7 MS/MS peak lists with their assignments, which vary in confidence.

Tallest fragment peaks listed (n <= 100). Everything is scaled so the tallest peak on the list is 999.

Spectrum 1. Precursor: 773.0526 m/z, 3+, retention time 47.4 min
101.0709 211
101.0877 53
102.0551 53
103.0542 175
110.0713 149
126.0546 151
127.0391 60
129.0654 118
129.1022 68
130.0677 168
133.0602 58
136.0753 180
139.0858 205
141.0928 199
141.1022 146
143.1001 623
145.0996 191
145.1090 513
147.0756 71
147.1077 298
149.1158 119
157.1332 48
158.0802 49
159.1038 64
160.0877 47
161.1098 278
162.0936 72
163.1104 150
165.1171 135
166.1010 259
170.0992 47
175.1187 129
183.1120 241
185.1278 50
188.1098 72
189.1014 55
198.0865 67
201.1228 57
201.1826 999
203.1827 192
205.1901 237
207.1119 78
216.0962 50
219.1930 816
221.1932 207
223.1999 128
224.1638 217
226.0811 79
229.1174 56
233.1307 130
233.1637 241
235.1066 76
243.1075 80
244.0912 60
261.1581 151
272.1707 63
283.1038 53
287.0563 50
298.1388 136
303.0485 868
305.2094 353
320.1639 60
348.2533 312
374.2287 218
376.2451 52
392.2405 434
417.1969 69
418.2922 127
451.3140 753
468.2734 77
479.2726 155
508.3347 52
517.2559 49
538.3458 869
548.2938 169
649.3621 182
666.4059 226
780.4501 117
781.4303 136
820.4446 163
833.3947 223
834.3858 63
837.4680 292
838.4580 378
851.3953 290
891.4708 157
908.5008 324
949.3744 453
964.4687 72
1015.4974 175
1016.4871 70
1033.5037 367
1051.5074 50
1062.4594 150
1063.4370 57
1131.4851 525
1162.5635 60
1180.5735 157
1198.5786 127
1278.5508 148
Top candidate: [+304.2054]-SSS[+79.9663]TSDLSFIAGNQSK[+304.2054] (confidence 60%); or [+304.2054]-SSST[+79.9663]SDLSFIAGNQSK[+304.2054] (confidence 25%); or [+304.2054]-SSSTS[+79.9663]DLSFIAGNQSK[+304.2054] (confidence 15%)
Same sequence; the site is what is uncertain.
From protein: Sodium chloride cotransporter 69, isoform C (Ncc69, M9PCA7); Residues: 923-938; Protein's organism: Drosophila melanogaster; Precursor neutral mass: 2316.136 Da
Explained peaks (top candidate): [(101.07, "imm(Q)"), (243.11, "internal AGN"), (305.21, "intact tag"), (392.24, "b1"), (417.20, "internal TSDL"), (451.31, "y1"), (479.27, "b2"), (538.35, "y2"), (548.29, "b3-H3PO4"), (666.41, "y3"), (780.45, "y4"), (820.44, "y5-NH3"), (837.47, "y5"), (851.40, "b6-H3PO4"), (891.47, "y6-NH3"), (908.50, "y6"), (949.37, "b6"), (1051.51, "b8-H3PO4"), (1062.46, "b7"), (1131.49, "b8-H2O"), (1198.58, "b9-H3PO4"), (1278.55, "b9-H2O")]

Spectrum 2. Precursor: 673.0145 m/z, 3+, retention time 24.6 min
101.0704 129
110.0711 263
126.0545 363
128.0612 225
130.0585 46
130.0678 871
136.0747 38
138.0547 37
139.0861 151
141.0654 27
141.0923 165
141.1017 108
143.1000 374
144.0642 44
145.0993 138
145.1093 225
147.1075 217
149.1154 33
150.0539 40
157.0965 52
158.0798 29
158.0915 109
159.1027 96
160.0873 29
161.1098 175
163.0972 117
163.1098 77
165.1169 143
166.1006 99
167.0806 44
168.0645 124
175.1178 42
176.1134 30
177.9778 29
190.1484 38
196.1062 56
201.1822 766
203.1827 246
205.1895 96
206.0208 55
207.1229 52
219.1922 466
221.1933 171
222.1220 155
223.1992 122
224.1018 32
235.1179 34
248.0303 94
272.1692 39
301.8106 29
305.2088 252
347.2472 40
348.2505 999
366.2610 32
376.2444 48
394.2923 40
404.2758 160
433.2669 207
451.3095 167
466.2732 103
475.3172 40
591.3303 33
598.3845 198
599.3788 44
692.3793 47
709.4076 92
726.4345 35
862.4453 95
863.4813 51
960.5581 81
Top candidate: [+304.2054]-QTGTTS[+79.9663]PPHQFK[+304.2054] (confidence 55%); or [+304.2054]-QTGTT[+79.9663]SPPHQFK[+304.2054] (confidence 35%)
Same sequence; the site is what is uncertain.
From protein: Protein purity of essence (poe, Q9VLT5); Residues: 3200-3211; Protein's organism: Drosophila melanogaster; Precursor neutral mass: 2016.022 Da
Explained peaks (top candidate): [(101.07, "imm(Q)"), (110.07, "imm(H)"), (305.21, "intact tag"), (433.27, "b1"), (451.31, "y1"), (591.33, "b3"), (598.38, "y2"), (692.38, "b4"), (709.41, "y3-NH3"), (726.43, "y3"), (862.45, "b6-H3PO4"), (863.48, "y4"), (960.56, "y5")]

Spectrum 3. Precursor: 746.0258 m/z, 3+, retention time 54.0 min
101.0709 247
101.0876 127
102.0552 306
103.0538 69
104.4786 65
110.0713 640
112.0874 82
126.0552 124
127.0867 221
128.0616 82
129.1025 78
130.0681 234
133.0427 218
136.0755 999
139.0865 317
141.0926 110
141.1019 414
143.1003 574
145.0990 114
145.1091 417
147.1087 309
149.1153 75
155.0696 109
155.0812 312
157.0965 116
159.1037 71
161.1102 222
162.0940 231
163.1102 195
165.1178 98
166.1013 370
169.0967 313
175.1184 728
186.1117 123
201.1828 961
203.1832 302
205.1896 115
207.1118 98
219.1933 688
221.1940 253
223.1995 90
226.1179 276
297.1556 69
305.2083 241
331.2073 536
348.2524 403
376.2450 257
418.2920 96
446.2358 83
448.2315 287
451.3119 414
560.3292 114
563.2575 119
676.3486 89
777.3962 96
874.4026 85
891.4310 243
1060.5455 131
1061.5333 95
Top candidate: [+304.2054]-SSVEY[+79.9663]AGPAVNTIDLC[+57.0215]R (confidence 70%); or [+304.2054]-SS[+79.9663]VEYAGPAVNTIDLC[+57.0215]R (confidence 15%); or [+304.2054]-S[+79.9663]SVEYAGPAVNTIDLC[+57.0215]R (confidence 5%)
Same sequence; the site is what is uncertain.
From protein: Serine/arginine repetitive matrix protein 1 (Srrm1, Q6AWQ1); Residues: 622-638; Protein's organism: Drosophila melanogaster; Precursor neutral mass: 2235.056 Da
Explained peaks (top candidate): [(102.06, "imm(E)"), (112.09, "imm(R-NH3)"), (133.04, "imm(C(cam))"), (136.08, "imm(Y)"), (175.12, "y1"), (305.21, "intact tag"), (448.23, "y3"), (560.33, "b3-H2O"), (563.26, "y4"), (676.35, "y5"), (777.40, "y6"), (874.40, "y7-NH3"), (891.43, "y7"), (1061.53, "y9")]

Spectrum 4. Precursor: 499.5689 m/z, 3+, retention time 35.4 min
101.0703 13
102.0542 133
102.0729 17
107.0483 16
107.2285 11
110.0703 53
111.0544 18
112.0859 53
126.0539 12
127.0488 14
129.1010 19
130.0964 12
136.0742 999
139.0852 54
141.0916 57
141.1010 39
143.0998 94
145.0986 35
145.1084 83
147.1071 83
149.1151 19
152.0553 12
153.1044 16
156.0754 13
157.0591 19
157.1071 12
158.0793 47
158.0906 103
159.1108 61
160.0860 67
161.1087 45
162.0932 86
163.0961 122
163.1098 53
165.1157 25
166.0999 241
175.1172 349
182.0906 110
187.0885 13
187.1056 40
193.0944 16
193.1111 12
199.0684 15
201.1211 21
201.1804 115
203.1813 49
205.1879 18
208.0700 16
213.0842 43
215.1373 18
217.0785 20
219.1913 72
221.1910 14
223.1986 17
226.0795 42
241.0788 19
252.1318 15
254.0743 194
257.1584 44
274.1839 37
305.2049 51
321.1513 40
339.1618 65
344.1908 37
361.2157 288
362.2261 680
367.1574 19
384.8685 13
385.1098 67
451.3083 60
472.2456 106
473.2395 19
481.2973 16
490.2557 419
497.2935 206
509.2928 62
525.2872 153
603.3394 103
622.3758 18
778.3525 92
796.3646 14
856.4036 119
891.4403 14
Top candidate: [+304.2054]-GYSS[+79.9663]DIESVR (confidence 75%); or [+304.2054]-GYS[+79.9663]SDIESVR (confidence 20%)
Same sequence; the site is what is uncertain.
From protein: Fragile X messenger ribonucleoprotein 1 homolog (Fmr1, Q9NFU0); Residues: 406-415; Protein's organism: Drosophila melanogaster; Precursor neutral mass: 1495.685 Da
Explained peaks (top candidate): [(102.05, "imm(E)"), (112.09, "imm(R-NH3)"), (136.07, "imm(Y)"), (157.11, "y1-H2O"), (158.09, "y1-NH3"), (159.11, "internal SV-CO"), (175.12, "y1"), (187.11, "internal SV"), (199.07, "internal ES-H2O"), (217.08, "internal ES"), (257.16, "y2-NH3"), (274.18, "y2"), (344.19, "y3-NH3"), (361.22, "y3"), (362.23, "b1"), (472.25, "y4-H2O"), (490.26, "y4"), (497.29, "a2"), (525.29, "b2"), (603.34, "y5"), (796.36, "b5-H3PO4")]

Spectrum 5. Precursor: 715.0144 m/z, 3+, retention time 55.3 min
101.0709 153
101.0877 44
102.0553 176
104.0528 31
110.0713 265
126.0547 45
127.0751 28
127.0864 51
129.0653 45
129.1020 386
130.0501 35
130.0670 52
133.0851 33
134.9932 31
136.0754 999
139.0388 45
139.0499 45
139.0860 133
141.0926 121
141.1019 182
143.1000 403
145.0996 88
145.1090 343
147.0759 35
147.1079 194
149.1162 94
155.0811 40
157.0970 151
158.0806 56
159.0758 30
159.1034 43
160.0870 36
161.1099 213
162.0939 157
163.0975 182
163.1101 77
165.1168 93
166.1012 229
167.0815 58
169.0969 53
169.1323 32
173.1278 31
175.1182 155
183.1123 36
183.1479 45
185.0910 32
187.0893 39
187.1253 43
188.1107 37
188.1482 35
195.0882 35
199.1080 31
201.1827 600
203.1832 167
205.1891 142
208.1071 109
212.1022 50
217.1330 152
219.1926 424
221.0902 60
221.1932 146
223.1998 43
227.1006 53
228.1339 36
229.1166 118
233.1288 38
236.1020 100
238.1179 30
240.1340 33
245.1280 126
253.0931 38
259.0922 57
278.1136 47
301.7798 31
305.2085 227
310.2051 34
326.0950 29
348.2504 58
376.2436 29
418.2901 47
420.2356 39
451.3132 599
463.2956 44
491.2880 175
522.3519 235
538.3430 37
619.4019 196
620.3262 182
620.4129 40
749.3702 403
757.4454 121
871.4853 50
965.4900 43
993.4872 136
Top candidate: [+304.2054]-WEEPFYGGSS[+79.9663]PAK[+304.2054] (confidence 75%); or [+304.2054]-WEEPFYGGS[+79.9663]SPAK[+304.2054] (confidence 15%); or [+304.2054]-WEEPFY[+79.9663]GGSSPAK[+304.2054] (confidence 10%)
Same sequence; the site is what is uncertain.
From protein: Cold shock domain-containing protein CG9705 (CG9705, Q9VVA0); Residues: 131-143; Protein's organism: Drosophila melanogaster; Precursor neutral mass: 2142.021 Da
Explained peaks (top candidate): [(102.06, "imm(E)"), (136.08, "imm(Y)"), (305.21, "intact tag"), (310.21, "y3++"), (451.31, "y1"), (463.30, "a1"), (491.29, "b1"), (522.35, "y2"), (619.40, "y3"), (620.33, "b2"), (749.37, "b3"), (965.49, "a5"), (993.49, "b5")]

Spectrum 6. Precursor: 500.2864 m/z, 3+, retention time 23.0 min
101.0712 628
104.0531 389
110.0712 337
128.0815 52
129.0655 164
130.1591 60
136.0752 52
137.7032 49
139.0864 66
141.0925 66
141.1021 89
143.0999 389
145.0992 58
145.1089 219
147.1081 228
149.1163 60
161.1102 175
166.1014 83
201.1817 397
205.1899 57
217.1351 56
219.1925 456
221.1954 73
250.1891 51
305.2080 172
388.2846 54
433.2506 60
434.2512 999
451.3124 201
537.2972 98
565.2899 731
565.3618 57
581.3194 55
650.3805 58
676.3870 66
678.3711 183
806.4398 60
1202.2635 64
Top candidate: [+304.2054]-EMLQQNK[+304.2054] (confidence 99%)
Molecular formula: C50[13C]14H111N17[15N]2O19S; Explained intensity: 51%; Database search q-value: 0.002; From protein: Heat shock protein 83 (Hsp83, P02828); Residues: 386-392; Protein's organism: Drosophila melanogaster; Precursor neutral mass: 1497.837 Da
Explained peaks: [(101.07, "imm(Q)"), (104.05, "imm(M)"), (305.21, "intact tag"), (434.25, "b1"), (451.31, "y1"), (537.30, "a2"), (565.29, "b2"), (565.36, "y2"), (650.38, "a3"), (676.39, "y3-NH3"), (678.37, "b3"), (806.44, "b4")]

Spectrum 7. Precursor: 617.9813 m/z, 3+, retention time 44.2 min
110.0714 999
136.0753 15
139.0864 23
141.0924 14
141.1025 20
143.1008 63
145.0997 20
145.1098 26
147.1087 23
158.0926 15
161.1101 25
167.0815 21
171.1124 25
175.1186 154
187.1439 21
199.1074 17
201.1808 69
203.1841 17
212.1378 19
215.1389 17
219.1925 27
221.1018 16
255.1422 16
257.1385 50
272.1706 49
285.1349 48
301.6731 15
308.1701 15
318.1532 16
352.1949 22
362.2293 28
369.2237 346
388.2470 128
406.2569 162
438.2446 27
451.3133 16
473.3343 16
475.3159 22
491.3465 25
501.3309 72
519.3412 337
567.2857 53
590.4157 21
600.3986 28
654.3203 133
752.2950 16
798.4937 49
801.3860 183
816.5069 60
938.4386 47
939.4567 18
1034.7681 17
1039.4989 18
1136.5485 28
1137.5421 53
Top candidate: [+304.2054]-TIVPTHFSES[+79.9663]PPR (confidence 98%)
Molecular formula: C73[13C]7H127N21[15N]O26P; Explained intensity: 79%; Precursor neutral mass: 1850.922 Da
Explained peaks: [(110.07, "imm(H)"), (158.09, "y1-NH3"), (171.11, "internal PT-CO"), (175.12, "y1"), (199.11, "internal PT"), (255.14, "y2-NH3"), (257.14, "internal HF-CO"), (272.17, "y2"), (285.13, "internal HF"), (352.19, "y3-NH3"), (369.22, "y3"), (406.26, "b1"), (438.24, "y4-H3PO4"), (491.35, "a2"), (501.33, "b2-H2O"), (519.34, "b2"), (567.29, "y5-H3PO4"), (590.42, "a3"), (600.40, "b3-H2O"), (654.32, "y6-H3PO4"), (752.30, "y6"), (798.49, "b5-H2O"), (801.39, "y7-H3PO4"), (816.51, "b5"), (938.44, "y8-H3PO4"), (1039.50, "y9-H3PO4"), (1136.55, "y10-H3PO4")]

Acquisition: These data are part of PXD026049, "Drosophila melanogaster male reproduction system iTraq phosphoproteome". The biological source of the sample is Drosophila melanogaster. Proteins were subjected to digestion with trypsin. For these measurements the instrument was Q Exactive HF and fragmentation was done by HCD.